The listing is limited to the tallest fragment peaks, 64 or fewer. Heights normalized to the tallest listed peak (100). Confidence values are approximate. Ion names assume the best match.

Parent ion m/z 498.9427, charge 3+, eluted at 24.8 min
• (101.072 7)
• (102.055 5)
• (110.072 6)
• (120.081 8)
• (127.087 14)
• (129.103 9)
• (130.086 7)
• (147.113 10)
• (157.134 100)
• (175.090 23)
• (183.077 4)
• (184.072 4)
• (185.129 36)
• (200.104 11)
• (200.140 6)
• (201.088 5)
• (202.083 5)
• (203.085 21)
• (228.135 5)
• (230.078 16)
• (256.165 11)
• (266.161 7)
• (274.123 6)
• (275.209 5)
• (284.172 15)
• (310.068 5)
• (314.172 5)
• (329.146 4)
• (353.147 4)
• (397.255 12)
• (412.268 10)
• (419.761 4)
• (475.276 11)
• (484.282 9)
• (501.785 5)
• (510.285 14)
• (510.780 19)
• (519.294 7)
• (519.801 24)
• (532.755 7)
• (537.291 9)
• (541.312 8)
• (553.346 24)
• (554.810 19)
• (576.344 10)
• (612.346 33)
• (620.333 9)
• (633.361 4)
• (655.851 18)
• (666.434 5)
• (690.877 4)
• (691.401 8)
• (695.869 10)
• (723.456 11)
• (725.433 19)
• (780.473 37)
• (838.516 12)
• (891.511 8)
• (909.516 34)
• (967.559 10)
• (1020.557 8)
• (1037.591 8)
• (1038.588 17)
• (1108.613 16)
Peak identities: 147.11 (y1 +K), 284.17 (y2 +H), 397.26 (y3 +L), 553.35 (y5 +GV), 666.43 (y6 +I), 723.46 (y7 +G), 780.47 (y8 +G), 909.52 (y9 +E), 1037.59 (y10 +Q), 519.29 (y10^2), 1108.61 (y11 +A), 554.81 (y11^2), 620.33 (y12^2 +M), 655.85 (y13^2 +A), 185.13 (b2 +AI), 256.17 (b3 +A), 129.10 (y1-18), 130.09 (y1-17), 266.16 (y2-18), 891.51 (y9-18), 1020.56 (y10-17), 510.29 (y10-18^2), 510.78 (y10-17^2), 157.13 (a2), 175.09 (internal-AM-28), 200.10 (internal-AQ), 203.09 (internal-AM), 228.14 (internal-GGI), 274.12 (internal-AMA), 329.15 (internal-AQE), 101.07 (Imm-Q), 102.06 (Imm-E), 110.07 (Imm-H)
Top hit: AIAMAQEGGIGVLHK (99%)
Chemical formula: C65H111N19O19S
Theoretical neutral mass: 1493.8024 Da
Precursor error: +2.6 ppm
Intensity explained: 64%
Bonds covered: 12 of 14
Source protein: Inosine-5'-monophosphate dehydrogenase (guaB, F0RFY9)
Protein positions: 62-76
Precursor neutral mass: 1493.806 Da

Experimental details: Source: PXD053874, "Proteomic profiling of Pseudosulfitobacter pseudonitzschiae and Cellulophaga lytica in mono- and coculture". The study's record names Cellulophaga lytica and Pseudosulfitobacter pseudonitzschiae. Sample details: material: cells from agar colonies; medium: RMAR agar (1.2% agar). Cleaved with trypsin. Note that the data were acquired on Orbitrap Exploris 480 with HCD fragmentation.